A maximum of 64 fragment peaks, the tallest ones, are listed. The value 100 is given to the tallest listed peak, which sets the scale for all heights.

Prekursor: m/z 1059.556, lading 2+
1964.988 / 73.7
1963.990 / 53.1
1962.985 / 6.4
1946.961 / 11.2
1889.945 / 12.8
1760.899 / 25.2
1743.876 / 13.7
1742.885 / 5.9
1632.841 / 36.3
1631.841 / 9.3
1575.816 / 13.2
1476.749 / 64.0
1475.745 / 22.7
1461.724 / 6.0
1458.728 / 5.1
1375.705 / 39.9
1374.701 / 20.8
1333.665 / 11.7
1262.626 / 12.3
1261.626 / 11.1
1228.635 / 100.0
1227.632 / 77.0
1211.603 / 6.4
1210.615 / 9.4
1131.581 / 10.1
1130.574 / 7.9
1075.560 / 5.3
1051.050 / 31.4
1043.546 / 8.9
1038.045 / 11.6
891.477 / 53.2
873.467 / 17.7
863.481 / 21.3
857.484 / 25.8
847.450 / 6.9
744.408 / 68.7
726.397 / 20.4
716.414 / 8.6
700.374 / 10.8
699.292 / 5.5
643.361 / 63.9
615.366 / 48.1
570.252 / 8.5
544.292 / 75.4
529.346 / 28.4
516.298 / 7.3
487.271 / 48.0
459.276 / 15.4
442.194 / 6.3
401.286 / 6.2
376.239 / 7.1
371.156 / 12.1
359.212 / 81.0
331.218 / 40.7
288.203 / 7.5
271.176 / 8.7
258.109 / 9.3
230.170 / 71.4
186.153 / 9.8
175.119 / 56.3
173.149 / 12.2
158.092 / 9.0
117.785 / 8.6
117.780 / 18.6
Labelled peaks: {"175.119": "y1", "288.203": "y2", "401.286": "y3", "529.346": "y4", "857.484": "y7", "1043.546": "y9", "1130.574": "y10", "1227.632": "y11", "1374.701": "y12", "1475.745": "y13", "1631.841": "y15", "359.212": "b1", "487.271": "b2", "544.292": "b3", "643.361": "b4", "744.408": "b5", "891.477": "b6", "1075.560": "b8", "1261.626": "b10", "158.092": "y1-NH3", "271.176": "y2-NH3", "1210.615": "y11-NH3", "1458.728": "y13-NH3", "1742.885": "y16-NH3", "726.397": "b5-H2O", "873.467": "b6-H2O", "331.218": "a1", "459.276": "a2", "516.298": "a3", "615.366": "a4", "716.414": "a5", "863.481": "a6", "1051.050": "precursor-NH3++", "258.109": "QE internal", "371.156": "PSGE internal", "442.194": "PSGEA internal", "570.252": "PSGEAQ internal", "230.170": "whole tag", "1131.581": "y10 M+1", "1228.635": "y11 M+1", "1262.626": "b10 M+1"}
Peptide matches:
1. [+229.1629]-EQGVTFPSGEAQEQLIR [near certain, 99%]
Mods: a TMT 6/10/11-plex tag on the N-terminus; Calculated monoisotopic mass: 2117.0956 Da; Share of listed intensity explained: 71%; Bond coverage: 13 of 16; Protein match: Fatty acid synthase (Fasn, P12785); Protein positions: 258-274; Residues the ladder does not order: G9-E10, A11-E13

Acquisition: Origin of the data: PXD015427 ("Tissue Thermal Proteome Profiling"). In terms of species, the sample is from Rattus norvegicus. Proteolytic enzyme: trypsin. Which instrument and fragmentation? Q Exactive and HCD.